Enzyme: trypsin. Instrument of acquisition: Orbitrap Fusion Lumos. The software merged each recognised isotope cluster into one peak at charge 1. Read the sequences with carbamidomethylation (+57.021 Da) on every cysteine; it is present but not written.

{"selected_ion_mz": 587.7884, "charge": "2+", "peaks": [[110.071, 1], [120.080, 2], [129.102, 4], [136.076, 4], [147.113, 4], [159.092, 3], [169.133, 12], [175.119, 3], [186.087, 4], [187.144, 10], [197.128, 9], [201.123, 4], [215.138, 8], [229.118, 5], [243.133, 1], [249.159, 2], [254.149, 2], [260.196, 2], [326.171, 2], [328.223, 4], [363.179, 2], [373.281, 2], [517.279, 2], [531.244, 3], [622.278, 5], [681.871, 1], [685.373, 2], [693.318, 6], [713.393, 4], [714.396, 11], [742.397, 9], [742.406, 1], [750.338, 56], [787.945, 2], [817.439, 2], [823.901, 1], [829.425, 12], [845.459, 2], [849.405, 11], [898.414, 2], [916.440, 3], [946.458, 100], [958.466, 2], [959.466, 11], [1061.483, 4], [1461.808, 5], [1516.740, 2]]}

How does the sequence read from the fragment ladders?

Precursor neutral mass is 1173.562 Da (m/z 587.7884, charge state 2+).

Reading from the C-terminal end, the y series starts at water plus a proton (19.018):
y1 175.119: +156.101 = R
y3 363.179: +188.060 = a gap, perhaps G + M, or S + T
y5 622.278: +259.099 = a gap, perhaps C(+57.02) + V, or M + Q
y6 693.318: +71.040 = A
y7 750.338: +57.020 = G
y8 849.405: +99.067 = V
y9 946.458: +97.053 = P
y10 1061.483: +115.025 = D
What is left from the last y ion to MH+: 113.09 = L/I

The b ladder begins at 1.007 (a proton) and is read from the N-terminus:
b2 229.118: +228.111 = a gap, perhaps D + L/I, or E + V, or M + P
b3 326.171: +97.053 = P

The steps fix LDPVGA[259.099][188.060]R, where a mass stands for residues that they leave open. Mass does not tell L from I, so L stands for either.

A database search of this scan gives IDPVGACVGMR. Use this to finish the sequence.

The gap of 259.099 is C[+57.0215]V, calculated 259.099.
The gap of 188.060 is GM, calculated 188.062.
Peptide mass: 1173.563 Da (calculated).

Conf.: very high, 99%
Assignments: int PV-28 = 169.133, y1 = 175.119, int PV = 197.128, a2 = 201.123, b2 = 229.118, int PVG = 254.149, b3 = 326.171, y3 = 363.179, y10(2+) = 531.244, y5 = 622.278, y6 = 693.318, y7 = 750.338, y8 = 849.405, y9 = 946.458, y10 = 1061.483